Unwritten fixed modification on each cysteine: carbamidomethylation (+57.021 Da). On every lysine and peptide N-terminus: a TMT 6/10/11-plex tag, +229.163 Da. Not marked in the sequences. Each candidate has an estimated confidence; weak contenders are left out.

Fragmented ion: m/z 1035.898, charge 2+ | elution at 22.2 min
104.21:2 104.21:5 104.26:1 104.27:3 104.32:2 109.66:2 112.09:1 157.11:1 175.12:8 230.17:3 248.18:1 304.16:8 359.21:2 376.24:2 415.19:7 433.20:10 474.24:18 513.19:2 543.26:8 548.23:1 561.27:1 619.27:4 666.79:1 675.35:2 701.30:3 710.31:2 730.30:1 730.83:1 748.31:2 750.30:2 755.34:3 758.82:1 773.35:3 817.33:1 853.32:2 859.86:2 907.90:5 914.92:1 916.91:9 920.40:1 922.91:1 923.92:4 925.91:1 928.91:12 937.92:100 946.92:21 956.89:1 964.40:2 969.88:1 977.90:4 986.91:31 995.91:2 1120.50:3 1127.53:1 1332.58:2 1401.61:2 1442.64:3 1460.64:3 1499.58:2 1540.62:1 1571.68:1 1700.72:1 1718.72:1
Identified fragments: 175.12 [y1 +R] | 304.16 [y2 +E] | 433.20 [y3 +E] | 548.23 [y4 +D] | 619.27 [y5 +A] | 748.31 [y6 +E] | 359.21 [b1 +E] | 474.24 [b2 +D] | 853.32 [b5 +S[+79.9663]PD] | 157.11 [y1-H2O] | 415.19 [y3-H2O] | 730.30 [y6-H2O] | 817.33 [y7-H3PO4] | 964.40 [y8-H3PO4] | 1120.50 [y9-H3PO4] | 1332.58 [y11-H3PO4] | 666.79 [y11-H3PO4(2+)] | 1499.58 [y12-H3PO4] | 750.30 [y12-H3PO4(2+)] | 543.26 [b3-H3PO4] | 755.34 [b5-H3PO4] | 1540.62 [b11-H3PO4] | 986.91 [parent-H3PO4(2+)] | 112.09 [Imm-R-NH3] | 230.17 [cleaved tag]
Peptide: EDS[+79.9663]PDRFS[+79.9663]EADEER
Match probability: 99%
Mods: phosphorylation on S3 and phosphorylation on S8; Monoisotopic mass: 2069.7819 Da; Protein's organism: Danio rerio

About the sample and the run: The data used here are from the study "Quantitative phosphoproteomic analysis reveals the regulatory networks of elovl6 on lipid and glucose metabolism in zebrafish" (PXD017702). The biological material was derived from Danio rerio. Sample conditions: material: liver; extract: IMAC phosphopeptide enrichment; tmt mix: wild type and elovl6 knockout livers. The peptides result from digestion with trypsin. Instrument used: Q Exactive Plus. Fragmentation used: HCD.